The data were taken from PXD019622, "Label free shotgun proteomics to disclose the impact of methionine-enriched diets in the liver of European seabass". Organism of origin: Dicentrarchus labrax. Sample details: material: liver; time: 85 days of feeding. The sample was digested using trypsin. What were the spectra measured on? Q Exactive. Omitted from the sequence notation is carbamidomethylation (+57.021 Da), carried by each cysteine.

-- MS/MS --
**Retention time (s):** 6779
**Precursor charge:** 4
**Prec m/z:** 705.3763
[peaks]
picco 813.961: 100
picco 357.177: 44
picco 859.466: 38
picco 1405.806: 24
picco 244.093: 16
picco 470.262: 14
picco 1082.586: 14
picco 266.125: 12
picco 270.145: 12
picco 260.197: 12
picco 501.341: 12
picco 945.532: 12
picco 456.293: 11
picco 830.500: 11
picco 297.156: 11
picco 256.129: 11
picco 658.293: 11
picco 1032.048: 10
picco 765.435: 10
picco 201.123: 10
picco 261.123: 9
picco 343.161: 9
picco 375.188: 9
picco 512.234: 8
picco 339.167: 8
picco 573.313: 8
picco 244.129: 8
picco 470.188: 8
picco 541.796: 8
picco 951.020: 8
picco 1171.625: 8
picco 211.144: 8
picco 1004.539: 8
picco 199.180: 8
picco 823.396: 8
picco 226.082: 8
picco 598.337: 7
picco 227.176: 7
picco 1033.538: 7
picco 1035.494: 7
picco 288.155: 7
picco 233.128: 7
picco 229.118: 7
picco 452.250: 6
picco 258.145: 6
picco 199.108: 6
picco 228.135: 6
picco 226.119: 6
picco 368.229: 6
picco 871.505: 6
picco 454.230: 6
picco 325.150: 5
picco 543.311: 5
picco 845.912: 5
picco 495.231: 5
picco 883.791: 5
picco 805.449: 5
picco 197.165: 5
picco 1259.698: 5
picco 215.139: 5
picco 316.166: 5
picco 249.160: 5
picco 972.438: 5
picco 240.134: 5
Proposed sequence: GLSGVENVYTQHQPLLHDTLDQLIK (probable, 90%)
Formula: C125H200N34O40
Theoretical neutral mass: 2817.4661 Da
Mass error: +3.5 ppm
Explained intensity: 19%
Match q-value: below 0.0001
Source protein: Vacuolar protein sorting-associated protein 45 (vps45, A0A8P4KAM8)
Location: 455-479
Species: Dicentrarchus labrax
Stretches of unproven order: G1-S3, G4-V8, Y9-Q13, P14-L15, T19-D21, Q22-L23, I24-K25
Interpreted peaks:
240.134: b3-H2O
258.145: b3
260.197: y2
297.156: b4-H2O
501.341: y4
541.796: y9^2
598.337: y10^2
830.500: y7
945.532: y8
1032.048: y17^2
1082.586: y9
1405.806: y12